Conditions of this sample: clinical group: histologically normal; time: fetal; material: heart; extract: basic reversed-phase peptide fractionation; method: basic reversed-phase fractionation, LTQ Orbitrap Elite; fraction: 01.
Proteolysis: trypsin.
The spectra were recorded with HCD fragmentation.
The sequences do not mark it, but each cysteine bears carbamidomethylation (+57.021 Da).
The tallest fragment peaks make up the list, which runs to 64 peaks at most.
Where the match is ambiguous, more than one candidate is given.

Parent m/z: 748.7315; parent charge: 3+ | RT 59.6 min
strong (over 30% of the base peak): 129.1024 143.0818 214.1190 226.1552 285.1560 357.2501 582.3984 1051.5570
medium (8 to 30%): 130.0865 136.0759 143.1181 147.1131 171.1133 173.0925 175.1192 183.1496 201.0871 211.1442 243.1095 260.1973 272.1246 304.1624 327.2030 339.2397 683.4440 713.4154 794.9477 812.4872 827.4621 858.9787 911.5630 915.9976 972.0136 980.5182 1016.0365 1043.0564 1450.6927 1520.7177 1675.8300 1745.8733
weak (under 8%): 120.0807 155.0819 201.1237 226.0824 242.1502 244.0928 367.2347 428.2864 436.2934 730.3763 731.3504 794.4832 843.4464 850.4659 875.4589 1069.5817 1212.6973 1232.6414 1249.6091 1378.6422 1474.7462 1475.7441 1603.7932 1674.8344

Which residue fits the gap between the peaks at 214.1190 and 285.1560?
The residue mass of alanine (A) is 71.0371, which matches the gap of 71.0370.

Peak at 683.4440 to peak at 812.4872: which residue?
That is a gap of 129.0432, so it matches glutamate (E) (residue mass 129.0426).

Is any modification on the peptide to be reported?
Yes. To be listed: carbamylation on the N-terminus.

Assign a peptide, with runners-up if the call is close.
(carb)-VAAENQYGRGPFVETPKPIK
Reliability: very high, 99%
Alternatives: n/a

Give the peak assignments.
120.0807 is imm. F, 129.1024 is y1-H2O+, 130.0865 is y1-NH3+, 136.0759 is imm. Y, 143.0818 is b1+, 147.1131 is y1+, 155.0819 is internal GP, 173.0925 is internal AE-CO, 183.1496 is internal PI-CO, 201.0871 is internal AE, 211.1442 is internal PI, 214.1190 is b2+, 226.0824 is internal EN-H2O, 226.1552 is internal PK, 243.1095 is internal NQ, 244.0928 is internal EN, 260.1973 is y2+, 272.1246 is internal AAE, 285.1560 is b3+, 327.2030 is internal TPK, 339.2397 is y3-H2O+, 357.2501 is y3+, 436.2934 is internal PKPI, 582.3984 is y5+, 683.4440 is y6+, 713.4154 is y13++, 794.4832 is y7-H2O+, 794.9477 is y14++, 812.4872 is y7+, 850.4659 is y15-NH3++, 858.9787 is y15++, 911.5630 is y8+, 915.9976 is y16++, 972.0136 is y17-NH3++, 980.5182 is y17++, 1016.0365 is y18++, 1051.5570 is y19++, 1212.6973 is y11+

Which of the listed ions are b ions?
b1, b2 and b3.

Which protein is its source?
Titin (TTN, Q8WZ42), residues 18310 to 18329.

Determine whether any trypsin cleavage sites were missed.
1 missed, following R9.

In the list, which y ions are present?
y1, y2, y3, y5, y6, y7, y8, y11, y13, y14, y15, y16, y17, y18 and y19.